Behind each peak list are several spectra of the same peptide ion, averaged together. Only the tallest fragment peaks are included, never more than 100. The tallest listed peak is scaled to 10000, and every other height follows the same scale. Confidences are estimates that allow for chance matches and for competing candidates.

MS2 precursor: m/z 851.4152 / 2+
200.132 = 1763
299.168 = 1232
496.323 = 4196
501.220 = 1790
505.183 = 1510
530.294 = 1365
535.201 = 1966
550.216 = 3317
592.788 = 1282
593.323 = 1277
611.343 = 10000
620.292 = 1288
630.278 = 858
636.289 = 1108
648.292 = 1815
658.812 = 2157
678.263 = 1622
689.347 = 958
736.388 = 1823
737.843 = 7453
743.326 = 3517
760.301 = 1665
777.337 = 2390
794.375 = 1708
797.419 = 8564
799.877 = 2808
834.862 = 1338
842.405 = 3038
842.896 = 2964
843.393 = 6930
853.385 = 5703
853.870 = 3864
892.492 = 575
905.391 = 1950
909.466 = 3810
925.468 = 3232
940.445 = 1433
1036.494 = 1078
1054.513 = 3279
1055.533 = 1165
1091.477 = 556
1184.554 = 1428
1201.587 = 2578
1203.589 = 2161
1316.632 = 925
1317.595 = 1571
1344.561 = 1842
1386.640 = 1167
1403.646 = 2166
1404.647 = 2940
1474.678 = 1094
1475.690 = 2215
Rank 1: NIASDFEQWN[+0.9840]HLVK, 99%
Monoisotopic mass: 1700.8158 Da; Explained intensity: 60%; Bonds covered: 10 of 13; Order not fixed by the main ion series: H11-K14
Peak annotations: 200.132: a2, 299.168: b3, 496.323: y4, 501.220: b5, 592.788: y9-NH3(2+), 611.343: y5, 620.292: a6, 630.278: b6-H2O, 648.292: b6, 658.812: y10(2+), 737.843: y12(2+), 760.301: b7-NH3, 777.337: b7, 794.375: y13(2+), 797.419: y6, 842.405: precursor-H2O(2+), 842.896: precursor-NH3(2+), 905.391: b8, 925.468: y7, 1036.494: y8-H2O, 1054.513: y8, 1055.533: y8 13C, 1091.477: b9, 1184.554: y9-NH3, 1201.587: y9, 1316.632: y10, 1386.640: y11-NH3, 1403.646: y11, 1404.647: y11 13C, 1474.678: y12

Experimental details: Source species: Zea mays. Acquired with CID fragmentation.